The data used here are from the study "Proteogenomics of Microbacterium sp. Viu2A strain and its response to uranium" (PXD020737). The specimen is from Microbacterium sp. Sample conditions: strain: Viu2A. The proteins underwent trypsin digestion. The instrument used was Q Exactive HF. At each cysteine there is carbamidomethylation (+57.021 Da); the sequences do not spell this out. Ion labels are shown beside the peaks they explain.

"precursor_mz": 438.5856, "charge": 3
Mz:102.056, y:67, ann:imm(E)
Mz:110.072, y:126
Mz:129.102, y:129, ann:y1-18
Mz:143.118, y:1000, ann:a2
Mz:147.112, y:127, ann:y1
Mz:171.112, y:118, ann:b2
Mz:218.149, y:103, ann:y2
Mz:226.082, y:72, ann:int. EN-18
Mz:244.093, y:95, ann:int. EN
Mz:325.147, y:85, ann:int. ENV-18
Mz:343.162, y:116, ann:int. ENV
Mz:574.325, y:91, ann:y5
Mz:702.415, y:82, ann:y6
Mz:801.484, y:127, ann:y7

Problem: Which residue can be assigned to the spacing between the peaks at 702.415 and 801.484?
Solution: The step is 99.069; valine (V) has residue mass 99.068 and matches it.

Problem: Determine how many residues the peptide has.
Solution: 12 residues.

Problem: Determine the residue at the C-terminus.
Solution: Lysine, written K.

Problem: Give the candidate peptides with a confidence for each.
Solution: GIENVVKDLQAK [confident, 99%]

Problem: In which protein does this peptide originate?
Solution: 50S ribosomal protein L28 (rpmB, A0ACD4B566, Microbacterium maritypicum), residues 63 to 74.

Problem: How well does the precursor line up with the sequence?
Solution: theoretical_mz=438.5856; error=-0.1 ppm.